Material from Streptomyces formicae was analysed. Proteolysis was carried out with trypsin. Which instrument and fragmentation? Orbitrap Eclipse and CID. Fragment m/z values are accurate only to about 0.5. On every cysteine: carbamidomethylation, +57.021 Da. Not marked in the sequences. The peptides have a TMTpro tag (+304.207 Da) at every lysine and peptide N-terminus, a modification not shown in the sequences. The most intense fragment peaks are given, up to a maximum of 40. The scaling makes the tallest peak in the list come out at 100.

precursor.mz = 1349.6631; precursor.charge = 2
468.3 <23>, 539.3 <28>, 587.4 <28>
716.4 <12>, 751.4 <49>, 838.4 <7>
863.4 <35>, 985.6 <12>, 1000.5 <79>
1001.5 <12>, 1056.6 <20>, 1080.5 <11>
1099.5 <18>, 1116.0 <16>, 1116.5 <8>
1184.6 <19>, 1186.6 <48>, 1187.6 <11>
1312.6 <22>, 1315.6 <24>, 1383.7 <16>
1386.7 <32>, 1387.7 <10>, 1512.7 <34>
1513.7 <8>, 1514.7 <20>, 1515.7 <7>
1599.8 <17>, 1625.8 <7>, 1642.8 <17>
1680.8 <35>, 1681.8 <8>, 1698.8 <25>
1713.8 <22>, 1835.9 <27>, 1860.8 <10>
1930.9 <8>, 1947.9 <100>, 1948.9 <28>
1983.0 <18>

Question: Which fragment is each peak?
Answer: 587.4 = y5 | 716.4 = y6 | 863.4 = y7 | 1000.5 = y8 | 1099.5 = y9 | 1186.6 = y10 | 1315.6 = y11 | 1386.7 = y12 | 1514.7 = y13 | 1642.8 = y14 | 1713.8 = y15 | 1860.8 = y16 | 1947.9 = y17 | 1080.5 = y19 2+ | 1116.0 = y20 2+ | 468.3 = b1 | 539.3 = b2 | 751.4 = b4 | 838.4 = b5 | 985.6 = b6 | 1056.6 = b7 | 1184.6 = b8 | 1312.6 = b9 | 1383.7 = b10 | 1512.7 = b11 | 1599.8 = b12 | 1698.8 = b13 | 1835.9 = b14 | 1983.0 = b15 | 1625.8 = y14-NH3 | 1930.9 = y17-NH3 | 1680.8 = b13-H2O | 1001.5 = y8 13C | 1187.6 = y10 13C | 1387.7 = y12 13C | 1513.7 = b11 13C | 1515.7 = y13 13C | 1948.9 = y17 13C

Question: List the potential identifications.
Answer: YAPDSFAQQAESVHFEGVQQR (prob. 99%)

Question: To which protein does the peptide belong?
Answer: Cholesterol esterase (KY5_5546, A0A291QGF0), residues 160 to 180.

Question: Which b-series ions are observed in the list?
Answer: b1, b2, b4, b5, b6, b7, b8, b9, b10, b11, b12, b13, b14 and b15.

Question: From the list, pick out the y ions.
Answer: y5, y6, y7, y8, y9, y10, y11, y12, y13, y14, y15, y16, y17, y19 and y20.

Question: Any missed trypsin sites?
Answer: None were missed.